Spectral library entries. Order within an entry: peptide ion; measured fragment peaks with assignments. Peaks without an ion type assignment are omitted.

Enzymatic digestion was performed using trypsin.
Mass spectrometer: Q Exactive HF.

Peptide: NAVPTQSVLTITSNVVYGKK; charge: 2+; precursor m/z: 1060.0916
101.0713 [80] immonium Q
129.1021 [162] y1-H2O
136.0749 [68] immonium Y
158.0917 [465] a2
181.0970 [96] int. PT-H2O
186.0867 [898] b2
186.1239 [120] int. GK
199.1073 [98] int. PT
257.1599 [96] a3
267.1448 [138] b3-H2O
268.1272 [167] b3-NH3
285.1548 [976] b3
309.1543 [380] int. PTQ-H2O
327.1655 [569] int. PTQ
332.2277 [279] y3
349.1857 [160] int. YGK
414.1965 [281] int. PTQS
495.2847 [327] y4
513.2629 [242] int. PTQSV
594.3634 [199] y5
626.3484 [240] int. PTQSVL
693.4354 [66] y6
807.4640 [105] y7
810.4526 [81] y15-NH3++
894.5041 [232] y8
909.0125 [132] y17-H2O++
918.0139 [570] y17++
967.5421 [90] y18++
995.5468 [708] y9
1108.6372 [418] y10
1209.6785 [748] y11
1322.7635 [1000] y12
1421.8350 [178] y13
1508.8678 [350] y14
1636.9174 [72] y15
1817.9866 [55] y17-NH3
1835.0372 [533] y17
Estimated probability: 0.99